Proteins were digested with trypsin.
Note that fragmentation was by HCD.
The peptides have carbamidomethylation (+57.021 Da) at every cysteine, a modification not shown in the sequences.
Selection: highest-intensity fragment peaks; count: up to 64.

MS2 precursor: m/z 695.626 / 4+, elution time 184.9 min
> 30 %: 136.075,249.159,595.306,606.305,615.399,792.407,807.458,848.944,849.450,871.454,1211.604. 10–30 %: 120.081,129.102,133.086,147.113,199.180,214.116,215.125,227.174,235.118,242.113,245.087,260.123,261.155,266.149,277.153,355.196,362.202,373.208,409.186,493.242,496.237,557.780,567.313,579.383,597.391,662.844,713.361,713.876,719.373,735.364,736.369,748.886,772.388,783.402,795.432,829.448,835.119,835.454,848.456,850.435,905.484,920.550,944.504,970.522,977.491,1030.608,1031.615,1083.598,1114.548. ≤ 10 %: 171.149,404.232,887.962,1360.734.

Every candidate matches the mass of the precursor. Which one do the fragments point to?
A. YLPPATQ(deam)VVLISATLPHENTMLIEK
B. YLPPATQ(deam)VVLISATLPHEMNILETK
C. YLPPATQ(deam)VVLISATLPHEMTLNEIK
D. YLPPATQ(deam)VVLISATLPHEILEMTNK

Answer: D

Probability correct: 0.99
Peaks accounted for: y1 at 147.113, y2 at 261.155, y3 at 362.202, y4 at 493.242, y6 at 735.364, y7 at 848.456, y8 at 977.491, y9 at 1114.548, y9²⁺ at 557.780, y10 at 1211.604, y10²⁺ at 606.305, y11²⁺ at 662.844, y12²⁺ at 713.361, y13²⁺ at 748.886, y14²⁺ at 792.407, y15²⁺ at 848.944, y16²⁺ at 905.484, y23³⁺ at 835.119, b2 at 277.153, b7 at 772.388, b8 at 871.454, b9 at 970.522, b10 at 1083.598, y1-H2O at 129.102, y14-H2O²⁺ at 783.402, a2 at 249.159, int(LI-CO) at 199.180, int(LI) at 227.174, int(PH) at 235.118, int(SAT-H2O) at 242.113, int(SAT) at 260.123, int(PPA) at 266.149, int(ISAT) at 373.208, int(PPATQ(deam)) at 496.237, int(PPATQ(deam)V) at 595.306, int(PHEILE) at 719.373, Imm-Y at 136.075, y23³⁺ isotope at 835.454, y15²⁺ isotope at 849.450